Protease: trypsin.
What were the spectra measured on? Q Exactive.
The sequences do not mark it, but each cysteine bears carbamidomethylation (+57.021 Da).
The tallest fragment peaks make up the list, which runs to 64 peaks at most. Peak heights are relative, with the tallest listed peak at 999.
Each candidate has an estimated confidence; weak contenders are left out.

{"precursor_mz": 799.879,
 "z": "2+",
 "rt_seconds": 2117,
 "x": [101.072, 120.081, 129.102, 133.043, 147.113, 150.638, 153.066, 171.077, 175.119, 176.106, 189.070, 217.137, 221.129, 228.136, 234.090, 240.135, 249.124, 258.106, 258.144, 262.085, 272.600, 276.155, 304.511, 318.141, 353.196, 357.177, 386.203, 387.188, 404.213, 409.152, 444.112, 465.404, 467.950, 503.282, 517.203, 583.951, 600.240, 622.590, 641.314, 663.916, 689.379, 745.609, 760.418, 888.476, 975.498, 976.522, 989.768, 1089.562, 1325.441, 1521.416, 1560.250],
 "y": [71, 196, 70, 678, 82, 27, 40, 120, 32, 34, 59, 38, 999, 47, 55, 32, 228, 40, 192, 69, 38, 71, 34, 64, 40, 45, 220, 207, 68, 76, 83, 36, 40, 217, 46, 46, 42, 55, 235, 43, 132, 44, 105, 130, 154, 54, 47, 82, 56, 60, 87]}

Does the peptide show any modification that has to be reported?
No modifications to list.

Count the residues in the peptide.
Its length is 15 residues.

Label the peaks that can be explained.
147.113	y(1)
276.155	y(2)
404.213	y(3)
503.282	y(4)
689.379	y(6)
760.418	y(7)
888.476	y(9)
975.498	y(10)
1089.562	y(11)
249.124	b(2)
409.152	b(3)
129.102	y(1)-H2O
258.144	y(2)-H2O
386.203	y(3)-H2O
387.188	y(3)-NH3
221.129	a(2)
228.136	internal VQ
234.090	internal CT-CO
258.106	internal QE
262.085	internal CT
357.177	internal VQE
101.072	immonium Q
120.081	immonium F
133.043	immonium C(cam)

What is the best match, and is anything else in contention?
TFCTNSGAASVVQEK (confident)

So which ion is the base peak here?
The ion a(2) accounts for m/z 221.129: the first 2 residues (TF), charge 1+, minus CO.

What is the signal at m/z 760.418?
The peak at m/z 760.418 is the ion y(7), which here means the last 7 residues (ASVVQEK), charge 1+.